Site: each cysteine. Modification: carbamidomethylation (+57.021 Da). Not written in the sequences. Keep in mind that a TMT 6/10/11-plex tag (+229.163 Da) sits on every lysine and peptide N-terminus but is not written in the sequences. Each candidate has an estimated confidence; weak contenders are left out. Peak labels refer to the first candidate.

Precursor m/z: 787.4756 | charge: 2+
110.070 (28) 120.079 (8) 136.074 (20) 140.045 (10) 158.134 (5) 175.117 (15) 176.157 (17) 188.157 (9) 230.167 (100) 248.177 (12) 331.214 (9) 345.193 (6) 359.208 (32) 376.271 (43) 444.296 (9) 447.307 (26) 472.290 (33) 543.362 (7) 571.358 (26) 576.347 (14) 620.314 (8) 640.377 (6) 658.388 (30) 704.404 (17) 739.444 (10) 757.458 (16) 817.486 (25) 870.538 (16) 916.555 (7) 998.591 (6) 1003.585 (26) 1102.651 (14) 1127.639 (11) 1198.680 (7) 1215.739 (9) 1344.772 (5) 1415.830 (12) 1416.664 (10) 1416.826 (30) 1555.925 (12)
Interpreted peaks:
  376.271 y(1)
  447.307 y(2)
  576.347 y(3)
  704.404 y(4)
  817.486 y(5)
  916.555 y(6)
  1003.585 y(7)
  1102.651 y(8)
  1215.739 y(9)
  359.208 b(1)
  472.290 b(2)
  571.358 b(3)
  658.388 b(4)
  757.458 b(5)
  870.538 b(6)
  998.591 b(7)
  1127.639 b(8)
  1198.680 b(9)
  640.377 b(4)-H2O
  739.444 b(5)-H2O
  331.214 a(1)
  444.296 a(2)
  543.362 a(3)
  230.167 tag ion
Ranking:
* ELVSVLQEAK - 0.99
Mods: only the fixed ones; Elemental formula: C65[13C]8H126N14[15N]2O21; Monoisotopic mass: 1572.9493 Da; Bond coverage: 9 of 9; Protein match: RNA helicase (NEMVEDRAFT_v1g114611, A7SDX5); Location: 419-428; Protein's organism: Nematostella vectensis; Precursor neutral mass: 1572.937 Da; Residues whose order the peaks leave open: none

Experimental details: Biological source: Nematostella vectensis. Conditions of this sample: material: decellularized mesoglea (extracellular matrix). Digested with trypsin. The experiment used Q Exactive as its mass spectrometer.